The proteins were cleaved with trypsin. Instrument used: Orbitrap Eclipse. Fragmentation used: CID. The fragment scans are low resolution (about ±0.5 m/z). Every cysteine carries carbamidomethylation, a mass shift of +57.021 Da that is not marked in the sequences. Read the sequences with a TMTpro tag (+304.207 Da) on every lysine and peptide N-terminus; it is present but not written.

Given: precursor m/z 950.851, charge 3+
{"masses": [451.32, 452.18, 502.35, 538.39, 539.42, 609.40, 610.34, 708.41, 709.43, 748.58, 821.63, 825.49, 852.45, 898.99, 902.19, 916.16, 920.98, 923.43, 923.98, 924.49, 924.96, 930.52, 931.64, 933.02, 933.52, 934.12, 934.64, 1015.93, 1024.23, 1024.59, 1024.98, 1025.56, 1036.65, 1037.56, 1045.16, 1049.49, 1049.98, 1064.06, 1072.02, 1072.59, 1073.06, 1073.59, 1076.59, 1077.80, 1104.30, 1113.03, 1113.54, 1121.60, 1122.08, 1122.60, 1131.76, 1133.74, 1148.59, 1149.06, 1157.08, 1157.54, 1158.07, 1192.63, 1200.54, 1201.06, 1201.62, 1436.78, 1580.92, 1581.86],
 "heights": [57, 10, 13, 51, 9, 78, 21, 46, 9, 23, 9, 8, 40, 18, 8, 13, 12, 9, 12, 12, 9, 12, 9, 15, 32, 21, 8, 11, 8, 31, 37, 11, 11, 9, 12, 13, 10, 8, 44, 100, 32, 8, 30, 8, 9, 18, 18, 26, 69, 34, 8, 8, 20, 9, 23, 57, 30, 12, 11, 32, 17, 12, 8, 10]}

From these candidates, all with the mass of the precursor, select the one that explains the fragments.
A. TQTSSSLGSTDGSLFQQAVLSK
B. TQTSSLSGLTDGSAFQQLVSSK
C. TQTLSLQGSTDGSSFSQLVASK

Best fit: C
Match counts for b and y ions: 5 for A, 2 for B and 11 for C.

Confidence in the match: 99%
Peak labels: y(3) at 609.40, b(19)^2+ at 1122.08, b(20)^2+ at 1157.54, y(1) at 451.32, y(2) at 538.39, y(4) at 708.41, b(18)^2+ at 1072.02, b(21)^2+ at 1201.06, b(7) at 1076.59, b(4) at 748.58, y(3) isotope at 610.34, b(15)-H2O^2+ at 898.99, b(6)-H2O at 930.52, b(11) at 1436.78, y(7) at 1036.65, y(1) isotope at 452.18, y(2) isotope at 539.42, y(4) isotope at 709.43, y(5) at 821.63, b(14)-H2O^2+ at 825.49, b(8) at 1133.74, b(13) at 1580.92